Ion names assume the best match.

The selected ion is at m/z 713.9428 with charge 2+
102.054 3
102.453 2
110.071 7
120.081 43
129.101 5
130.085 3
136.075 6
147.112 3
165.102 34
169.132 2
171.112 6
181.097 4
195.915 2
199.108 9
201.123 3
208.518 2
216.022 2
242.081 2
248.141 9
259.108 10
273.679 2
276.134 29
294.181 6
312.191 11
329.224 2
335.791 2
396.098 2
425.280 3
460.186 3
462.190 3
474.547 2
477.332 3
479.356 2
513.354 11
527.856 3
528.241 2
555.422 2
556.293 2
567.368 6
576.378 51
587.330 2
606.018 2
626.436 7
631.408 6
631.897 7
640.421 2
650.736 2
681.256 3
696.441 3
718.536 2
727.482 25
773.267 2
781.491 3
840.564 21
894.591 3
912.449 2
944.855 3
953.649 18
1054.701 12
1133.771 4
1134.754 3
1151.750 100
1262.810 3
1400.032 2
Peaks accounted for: immonium F (120.081); y1-H2O (129.101); y1-NH3 (130.085); y1 (147.112); int. PT-CO (171.112); int. PT-H2O (181.097); int. PT (199.108); a2 (248.141); b2-NH3 (259.108); b2 (276.134); int. PTL-H2O (294.181); int. PTL (312.191); y8²⁺ (477.332); y4 (513.354); y9²⁺ (527.856); y10-H2O²⁺ (567.368); y10²⁺ (576.378); b5 (587.330); y5 (626.436); y11-H2O²⁺ (631.408); y11²⁺ (640.421); y6 (727.482); y7 (840.564); y8 (953.649); y9 (1054.701); y10 (1151.750)
Sequence: FQPTLLTLPRIK [0.99]
Mods: none | Explained intensity: 75% | Protein: Plasma protease C1 inhibitor (SERPING1, P05155) | Position in protein: 391-402 | Protein's organism: Homo sapiens | Precursor neutral mass: 1425.871 Da | Order taken from the database: P9-I11

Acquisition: Sample source (organism): Homo sapiens. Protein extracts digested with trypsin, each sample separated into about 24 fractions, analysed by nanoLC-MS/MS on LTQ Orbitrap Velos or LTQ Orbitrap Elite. The protein sample was treated with trypsin for digestion. The technique used to fragment the peptides was HCD.